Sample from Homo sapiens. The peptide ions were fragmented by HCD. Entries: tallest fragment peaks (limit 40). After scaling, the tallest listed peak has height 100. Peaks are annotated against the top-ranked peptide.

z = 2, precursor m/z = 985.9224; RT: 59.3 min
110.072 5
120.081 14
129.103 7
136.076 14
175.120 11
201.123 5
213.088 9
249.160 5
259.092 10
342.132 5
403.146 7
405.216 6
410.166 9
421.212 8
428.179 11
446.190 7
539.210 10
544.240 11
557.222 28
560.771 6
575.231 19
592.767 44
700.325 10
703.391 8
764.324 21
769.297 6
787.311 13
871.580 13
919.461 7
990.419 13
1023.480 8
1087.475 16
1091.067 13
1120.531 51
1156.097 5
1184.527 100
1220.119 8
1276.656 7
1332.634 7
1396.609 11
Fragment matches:
mz,ion
175.12,y1 +R
764.32,y6
990.42,y8 +PE
1087.48,y9 +P
544.24,y9(2+)
1184.53,y10 +P
592.77,y10(2+)
1396.61,y12 +PD
446.19,b5
575.23,b6 +E
787.31,b8 +PD
700.33,y6-64
1023.48,y9-64
1120.53,y10-64
560.77,y10-64(2+)
428.18,b5-18
557.22,b6-18
769.30,b8-18
213.09,internal PD
259.09,internal EE
342.13,internal EPD
403.15,internal GSEE
421.21,internal PPPE
First choice: TAGSEEPDPPPEPM(+15.99)SEER (highly likely)
Modifications: oxidation on M14
Monoisotopic mass: 1969.8211 Da
Mass error: +4.6 ppm
Cleavages seen: 7 of 17
Source protein: Hsp70-binding protein 1 (HSPBP1, Q9NZL4)
Species: Homo sapiens
Order not shown by the fragments: T1-E5, P7-D8, P11-E12, P13-E17